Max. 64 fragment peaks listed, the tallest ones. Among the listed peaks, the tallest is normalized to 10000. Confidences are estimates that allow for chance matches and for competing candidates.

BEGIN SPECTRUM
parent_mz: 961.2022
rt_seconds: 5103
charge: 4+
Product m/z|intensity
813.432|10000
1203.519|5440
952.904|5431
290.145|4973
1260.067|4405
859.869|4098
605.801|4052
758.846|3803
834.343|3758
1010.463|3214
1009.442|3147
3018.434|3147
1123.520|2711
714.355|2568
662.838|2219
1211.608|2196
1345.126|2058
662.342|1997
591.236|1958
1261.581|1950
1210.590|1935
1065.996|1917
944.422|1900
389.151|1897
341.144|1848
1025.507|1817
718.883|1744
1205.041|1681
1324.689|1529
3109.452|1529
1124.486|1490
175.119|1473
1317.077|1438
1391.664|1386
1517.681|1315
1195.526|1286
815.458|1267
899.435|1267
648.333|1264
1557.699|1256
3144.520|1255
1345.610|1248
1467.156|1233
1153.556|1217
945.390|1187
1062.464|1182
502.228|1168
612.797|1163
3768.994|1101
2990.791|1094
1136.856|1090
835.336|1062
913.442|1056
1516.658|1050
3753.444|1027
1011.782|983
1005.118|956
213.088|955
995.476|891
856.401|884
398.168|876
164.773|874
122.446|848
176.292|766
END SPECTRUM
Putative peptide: IMRPTDVPDQGLLC[Carbamidomethyl]DLLWSDPDKDVQGWGEN[Deamidated]DR
Estimated probability: 0.98
Precursor error: +1.9 ppm | Intensity explained: 65% | Organism: Mus musculus | Neutral mass: 3840.780 Da | Residues whose order the peaks leave open: I1-D6, P8-D9, S19-D20, P21-Q26, G27-W28, G29-N31
Peak identities: 175.119 -> y1 +R; 290.145 -> y2 +D; 591.236 -> y5 +GEN[Deamidated]; 834.343 -> y7 +GW; 1516.658 -> y13; 758.846 -> y13^2; 859.869 -> y15^2 +SD; 952.904 -> y16^2 +W; 1009.442 -> y17^2 +L; 1065.996 -> y18^2 +L; 1123.520 -> y19^2 +D; 1203.519 -> y20^2 +C[Carbamidomethyl]; 1260.067 -> y21^2 +L; 1345.126 -> y23^2 +GL; 1010.463 -> y26^3 +PDQ; 714.355 -> b6; 813.432 -> b7 +V; 1025.507 -> b9 +PD; 1153.556 -> b10 +Q; 1210.590 -> b11 +G; 605.801 -> b11^2; 662.342 -> b12^2 +L; 718.883 -> b13^2 +L; 856.401 -> b15^2 +C[Carbamidomethyl]D; 213.088 -> int PD; 341.144 -> int PDQ; 389.151 -> int LC[Carbamidomethyl]D; 398.168 -> int PDQG; 502.228 -> int LWSD; 662.838 -> b12^2 iso1

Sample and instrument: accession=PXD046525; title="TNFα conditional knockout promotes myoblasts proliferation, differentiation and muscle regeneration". The sample was sourced from Mus musculus. Sample details: material: primary myoblasts; genotype: floxed control (Tnf flox); time: 2 days differentiation; extract: cytoplasmic protein fraction. Protease: trypsin. Note that the data were acquired on Orbitrap Exploris 480 with HCD fragmentation.